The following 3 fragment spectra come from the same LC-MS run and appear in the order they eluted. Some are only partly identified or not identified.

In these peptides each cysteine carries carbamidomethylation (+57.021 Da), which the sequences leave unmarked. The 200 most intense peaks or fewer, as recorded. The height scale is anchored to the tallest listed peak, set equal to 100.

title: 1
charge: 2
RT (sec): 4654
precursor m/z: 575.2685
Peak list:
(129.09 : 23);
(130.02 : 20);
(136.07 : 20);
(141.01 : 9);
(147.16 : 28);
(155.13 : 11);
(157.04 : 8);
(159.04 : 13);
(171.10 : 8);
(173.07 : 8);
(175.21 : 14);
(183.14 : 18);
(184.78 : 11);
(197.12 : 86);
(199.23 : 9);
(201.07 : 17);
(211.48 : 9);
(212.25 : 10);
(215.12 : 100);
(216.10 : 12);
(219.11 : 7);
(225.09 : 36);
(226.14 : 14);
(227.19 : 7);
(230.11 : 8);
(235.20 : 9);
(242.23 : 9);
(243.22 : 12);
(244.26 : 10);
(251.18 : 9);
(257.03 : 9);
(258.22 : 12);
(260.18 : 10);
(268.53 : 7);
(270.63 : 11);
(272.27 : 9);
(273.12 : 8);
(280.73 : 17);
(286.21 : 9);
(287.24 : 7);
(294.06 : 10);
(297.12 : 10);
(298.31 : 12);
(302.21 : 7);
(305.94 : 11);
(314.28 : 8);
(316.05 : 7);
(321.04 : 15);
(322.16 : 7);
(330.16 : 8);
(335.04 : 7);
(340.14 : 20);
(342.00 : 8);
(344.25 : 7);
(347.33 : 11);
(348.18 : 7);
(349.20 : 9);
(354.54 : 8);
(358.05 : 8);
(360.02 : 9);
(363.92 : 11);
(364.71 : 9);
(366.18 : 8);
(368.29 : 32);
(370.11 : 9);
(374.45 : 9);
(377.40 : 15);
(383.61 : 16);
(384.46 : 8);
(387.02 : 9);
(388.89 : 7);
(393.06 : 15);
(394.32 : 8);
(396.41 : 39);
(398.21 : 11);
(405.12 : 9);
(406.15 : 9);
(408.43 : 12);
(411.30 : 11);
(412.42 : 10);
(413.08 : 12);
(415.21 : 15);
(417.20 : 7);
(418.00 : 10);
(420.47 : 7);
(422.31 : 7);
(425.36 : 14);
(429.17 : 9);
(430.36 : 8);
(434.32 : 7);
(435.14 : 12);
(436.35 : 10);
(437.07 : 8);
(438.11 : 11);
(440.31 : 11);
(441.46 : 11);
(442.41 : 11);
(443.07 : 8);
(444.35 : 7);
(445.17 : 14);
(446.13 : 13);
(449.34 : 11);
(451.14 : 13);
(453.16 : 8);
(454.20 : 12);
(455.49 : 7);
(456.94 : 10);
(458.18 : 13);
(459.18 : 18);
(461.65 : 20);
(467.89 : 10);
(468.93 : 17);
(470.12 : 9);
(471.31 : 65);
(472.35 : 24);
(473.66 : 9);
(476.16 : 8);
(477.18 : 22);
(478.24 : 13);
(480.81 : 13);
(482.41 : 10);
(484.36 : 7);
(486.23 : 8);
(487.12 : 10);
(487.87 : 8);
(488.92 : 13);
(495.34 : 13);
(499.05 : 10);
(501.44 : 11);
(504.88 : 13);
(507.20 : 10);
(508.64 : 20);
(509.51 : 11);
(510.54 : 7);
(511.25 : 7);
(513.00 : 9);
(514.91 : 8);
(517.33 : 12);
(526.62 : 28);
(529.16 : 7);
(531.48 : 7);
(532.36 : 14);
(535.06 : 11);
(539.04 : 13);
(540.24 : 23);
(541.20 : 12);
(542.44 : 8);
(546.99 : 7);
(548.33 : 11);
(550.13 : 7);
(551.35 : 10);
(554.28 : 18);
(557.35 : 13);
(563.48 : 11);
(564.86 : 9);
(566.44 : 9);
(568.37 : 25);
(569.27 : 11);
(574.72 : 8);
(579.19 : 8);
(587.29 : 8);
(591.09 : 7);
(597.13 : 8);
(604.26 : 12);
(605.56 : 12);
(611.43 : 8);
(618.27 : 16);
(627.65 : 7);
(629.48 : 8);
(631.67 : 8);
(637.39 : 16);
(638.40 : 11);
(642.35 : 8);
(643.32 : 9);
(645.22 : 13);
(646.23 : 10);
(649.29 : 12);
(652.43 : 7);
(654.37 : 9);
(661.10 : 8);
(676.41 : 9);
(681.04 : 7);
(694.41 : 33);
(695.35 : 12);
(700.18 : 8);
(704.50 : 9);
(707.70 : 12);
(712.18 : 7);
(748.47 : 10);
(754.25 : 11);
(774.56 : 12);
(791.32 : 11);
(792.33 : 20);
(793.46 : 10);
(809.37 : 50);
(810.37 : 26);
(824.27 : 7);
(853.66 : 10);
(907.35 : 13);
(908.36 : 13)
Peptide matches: {"EIDGPS[Phospho]PNIK": "99%"}
Organism: Saccharomyces cerevisiae
Neutral mass: 1148.522 Da
Order not shown by the fragments: E1-I2, P5-S6, P7-N8
Identified fragments: y1 at 147.16, a2 at 215.12, b2-18 at 225.09, y2 at 260.18, a3 at 330.16, b3-18 at 340.14, b3 at 358.05, y6^2 at 368.29, b4 at 415.21, y4 at 471.31, y4 isotope at 472.35, y5-98 at 540.24, precursor-18^2 at 566.44, y6-98 at 637.39, y7-98 at 694.41, y7-98 isotope at 695.35, y7 or b8-98 at 792.33, y8-98 at 809.37, y8-98 isotope at 810.37, y8 at 907.35

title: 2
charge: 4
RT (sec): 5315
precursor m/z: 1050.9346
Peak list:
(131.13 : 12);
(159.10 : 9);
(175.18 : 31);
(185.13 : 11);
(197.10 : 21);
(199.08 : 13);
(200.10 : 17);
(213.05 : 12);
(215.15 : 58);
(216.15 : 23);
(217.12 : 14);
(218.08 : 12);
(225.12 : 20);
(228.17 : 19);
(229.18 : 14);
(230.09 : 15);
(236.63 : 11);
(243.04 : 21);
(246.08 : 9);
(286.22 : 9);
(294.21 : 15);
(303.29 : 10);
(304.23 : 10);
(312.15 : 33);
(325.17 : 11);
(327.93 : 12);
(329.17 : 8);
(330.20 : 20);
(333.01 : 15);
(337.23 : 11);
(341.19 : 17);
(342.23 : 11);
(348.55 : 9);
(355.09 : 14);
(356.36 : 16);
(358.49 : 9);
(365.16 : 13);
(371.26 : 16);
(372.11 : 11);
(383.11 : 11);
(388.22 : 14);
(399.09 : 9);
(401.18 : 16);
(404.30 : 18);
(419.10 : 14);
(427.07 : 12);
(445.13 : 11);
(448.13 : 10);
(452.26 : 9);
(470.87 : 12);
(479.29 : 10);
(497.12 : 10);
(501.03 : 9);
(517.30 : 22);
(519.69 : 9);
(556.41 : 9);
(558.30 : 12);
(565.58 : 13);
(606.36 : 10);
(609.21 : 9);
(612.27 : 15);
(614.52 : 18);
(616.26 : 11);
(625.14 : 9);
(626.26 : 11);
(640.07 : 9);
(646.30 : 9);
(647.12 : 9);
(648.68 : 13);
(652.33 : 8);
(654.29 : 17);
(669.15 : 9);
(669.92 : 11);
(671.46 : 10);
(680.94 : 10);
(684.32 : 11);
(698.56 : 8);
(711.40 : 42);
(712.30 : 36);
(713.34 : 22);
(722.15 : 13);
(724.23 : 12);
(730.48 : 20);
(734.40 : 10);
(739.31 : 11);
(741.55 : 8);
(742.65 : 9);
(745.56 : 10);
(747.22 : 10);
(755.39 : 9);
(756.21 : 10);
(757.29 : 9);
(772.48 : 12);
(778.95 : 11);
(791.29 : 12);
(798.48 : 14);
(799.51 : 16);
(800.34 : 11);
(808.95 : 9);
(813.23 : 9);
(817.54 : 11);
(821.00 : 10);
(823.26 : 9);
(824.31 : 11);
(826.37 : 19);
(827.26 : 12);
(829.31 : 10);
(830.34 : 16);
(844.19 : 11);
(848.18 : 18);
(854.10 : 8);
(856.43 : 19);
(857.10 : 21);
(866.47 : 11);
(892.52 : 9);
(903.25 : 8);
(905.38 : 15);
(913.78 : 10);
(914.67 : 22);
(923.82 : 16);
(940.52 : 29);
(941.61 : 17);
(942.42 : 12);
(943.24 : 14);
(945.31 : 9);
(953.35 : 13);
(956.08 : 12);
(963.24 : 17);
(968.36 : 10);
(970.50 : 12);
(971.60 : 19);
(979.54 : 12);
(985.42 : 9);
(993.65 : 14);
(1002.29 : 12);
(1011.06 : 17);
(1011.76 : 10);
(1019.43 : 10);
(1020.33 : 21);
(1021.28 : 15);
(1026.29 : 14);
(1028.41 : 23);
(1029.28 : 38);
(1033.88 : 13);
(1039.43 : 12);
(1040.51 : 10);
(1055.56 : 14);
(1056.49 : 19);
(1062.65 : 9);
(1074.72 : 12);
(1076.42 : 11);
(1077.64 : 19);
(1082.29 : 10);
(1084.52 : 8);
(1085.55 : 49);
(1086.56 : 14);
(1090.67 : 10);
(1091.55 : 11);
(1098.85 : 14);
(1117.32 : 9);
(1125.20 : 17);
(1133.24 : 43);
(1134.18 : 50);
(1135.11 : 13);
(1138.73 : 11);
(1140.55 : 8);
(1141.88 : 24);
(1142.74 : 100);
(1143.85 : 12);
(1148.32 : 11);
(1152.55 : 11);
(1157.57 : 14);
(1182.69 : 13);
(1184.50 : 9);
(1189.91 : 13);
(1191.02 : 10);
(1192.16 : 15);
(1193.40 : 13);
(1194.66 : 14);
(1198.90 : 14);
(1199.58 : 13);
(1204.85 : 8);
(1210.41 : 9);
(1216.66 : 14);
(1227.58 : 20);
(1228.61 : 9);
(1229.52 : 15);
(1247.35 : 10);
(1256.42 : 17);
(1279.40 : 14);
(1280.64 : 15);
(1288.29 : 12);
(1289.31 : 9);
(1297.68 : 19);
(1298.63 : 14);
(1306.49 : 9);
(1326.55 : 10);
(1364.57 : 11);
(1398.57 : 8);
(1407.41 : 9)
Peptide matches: {"ELSANDGCLNTDSDTNININDDDHYS[Phospho]GDDNDGHLTKR": "99%"}
Organism: Saccharomyces cerevisiae
Neutral mass: 4199.709 Da
Order not shown by the fragments: E1-L2, N5-N18, N20-S26, G27-D28, G32-H33
Identified fragments: y1 at 175.18, a2 at 215.15, b2-18 at 225.12, b2 at 243.04, y2 at 303.29, b3-18 at 312.15, b3 at 330.20, b4 at 401.18, y3 at 404.30, y4 at 517.30, b6-18 at 612.27, y6 at 711.40, y7 at 826.37, y7 isotope at 827.26, b8-18 at 829.31, b8-17 at 830.34, y8 at 940.52, y8 isotope at 941.61, y9 at 1055.56, b10-18 at 1056.49, y18^2 at 1077.64, y19^2 at 1134.18, y11 at 1227.58, y11 isotope at 1228.61

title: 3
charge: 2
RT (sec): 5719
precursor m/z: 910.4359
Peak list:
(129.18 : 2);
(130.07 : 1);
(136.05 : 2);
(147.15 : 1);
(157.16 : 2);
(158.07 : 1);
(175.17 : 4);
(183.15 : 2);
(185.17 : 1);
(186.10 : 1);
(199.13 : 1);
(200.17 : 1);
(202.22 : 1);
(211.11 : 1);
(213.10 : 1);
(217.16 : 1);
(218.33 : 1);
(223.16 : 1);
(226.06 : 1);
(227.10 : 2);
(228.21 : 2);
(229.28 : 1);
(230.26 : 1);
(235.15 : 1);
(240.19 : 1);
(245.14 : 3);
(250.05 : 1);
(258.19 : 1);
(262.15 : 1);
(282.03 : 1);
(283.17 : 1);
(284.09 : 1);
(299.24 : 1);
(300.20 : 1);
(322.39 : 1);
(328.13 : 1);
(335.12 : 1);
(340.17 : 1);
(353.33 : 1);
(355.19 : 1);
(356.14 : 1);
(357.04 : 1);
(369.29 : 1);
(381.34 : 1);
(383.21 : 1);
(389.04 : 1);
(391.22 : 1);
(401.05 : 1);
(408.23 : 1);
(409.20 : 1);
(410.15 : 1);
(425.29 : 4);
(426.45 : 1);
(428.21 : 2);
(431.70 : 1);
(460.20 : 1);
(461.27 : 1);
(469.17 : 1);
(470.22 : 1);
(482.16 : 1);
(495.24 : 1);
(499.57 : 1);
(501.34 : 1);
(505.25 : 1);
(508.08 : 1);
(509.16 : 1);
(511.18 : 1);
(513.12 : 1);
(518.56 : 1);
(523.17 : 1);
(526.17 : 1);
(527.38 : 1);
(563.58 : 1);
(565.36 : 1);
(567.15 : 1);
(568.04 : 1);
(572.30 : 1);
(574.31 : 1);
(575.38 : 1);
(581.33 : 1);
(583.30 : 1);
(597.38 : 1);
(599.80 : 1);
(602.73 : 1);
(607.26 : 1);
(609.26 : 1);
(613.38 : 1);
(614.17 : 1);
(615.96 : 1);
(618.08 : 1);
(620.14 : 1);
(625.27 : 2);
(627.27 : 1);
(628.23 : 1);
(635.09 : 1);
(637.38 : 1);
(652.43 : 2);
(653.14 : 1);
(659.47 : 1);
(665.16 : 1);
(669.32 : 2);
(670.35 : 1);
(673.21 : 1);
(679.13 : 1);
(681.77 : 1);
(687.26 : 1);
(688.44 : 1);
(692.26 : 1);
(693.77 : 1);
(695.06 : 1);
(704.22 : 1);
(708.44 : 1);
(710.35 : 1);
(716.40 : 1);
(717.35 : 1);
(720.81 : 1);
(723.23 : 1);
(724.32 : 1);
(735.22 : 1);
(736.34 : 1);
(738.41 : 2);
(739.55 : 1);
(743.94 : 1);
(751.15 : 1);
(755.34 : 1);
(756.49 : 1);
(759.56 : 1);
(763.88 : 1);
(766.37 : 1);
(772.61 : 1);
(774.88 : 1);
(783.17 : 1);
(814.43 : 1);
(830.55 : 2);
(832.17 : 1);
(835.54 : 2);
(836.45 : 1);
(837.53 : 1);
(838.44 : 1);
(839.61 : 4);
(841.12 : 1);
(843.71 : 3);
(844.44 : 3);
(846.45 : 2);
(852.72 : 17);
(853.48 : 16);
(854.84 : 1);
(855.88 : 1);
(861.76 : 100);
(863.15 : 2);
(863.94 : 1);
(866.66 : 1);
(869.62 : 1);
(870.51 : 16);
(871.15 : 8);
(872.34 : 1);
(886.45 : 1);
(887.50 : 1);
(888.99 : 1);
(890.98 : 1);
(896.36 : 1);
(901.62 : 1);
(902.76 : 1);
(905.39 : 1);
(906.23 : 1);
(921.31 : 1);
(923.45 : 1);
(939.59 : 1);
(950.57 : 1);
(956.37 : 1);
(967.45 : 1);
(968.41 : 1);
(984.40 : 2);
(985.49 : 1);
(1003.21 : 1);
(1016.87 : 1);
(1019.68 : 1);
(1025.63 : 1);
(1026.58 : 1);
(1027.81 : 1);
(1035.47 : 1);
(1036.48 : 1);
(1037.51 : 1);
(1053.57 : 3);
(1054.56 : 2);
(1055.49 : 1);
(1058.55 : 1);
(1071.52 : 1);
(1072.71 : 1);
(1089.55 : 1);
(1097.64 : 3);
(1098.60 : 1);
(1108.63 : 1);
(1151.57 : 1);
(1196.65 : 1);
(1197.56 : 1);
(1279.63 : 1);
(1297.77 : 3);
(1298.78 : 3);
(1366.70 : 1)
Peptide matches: {"RAQS[Phospho]TVLNSNPFYSR": "65%", "RAQST[Phospho]VLNSNPFYSR": "35%"}
The fragments leave the site open.
Organism: Saccharomyces cerevisiae
Neutral mass: 1818.857 Da
Identified fragments under the best match: imm Y at 136.05, y1 at 175.17, y2-17 at 245.14, b8-98 at 852.72, precursor-98^2 at 861.76, y7 at 870.51, b10-98 at 1053.57, b10-98 isotope at 1054.56, y9 at 1097.64, y9 isotope at 1098.60

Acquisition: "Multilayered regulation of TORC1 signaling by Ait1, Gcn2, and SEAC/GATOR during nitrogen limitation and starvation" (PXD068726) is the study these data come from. Organism of origin: Saccharomyces cerevisiae. For digestion, trypsin was used. Acquisition was done on Orbitrap Fusion Lumos. MS2 resolution: low (0.5 m/z tolerance).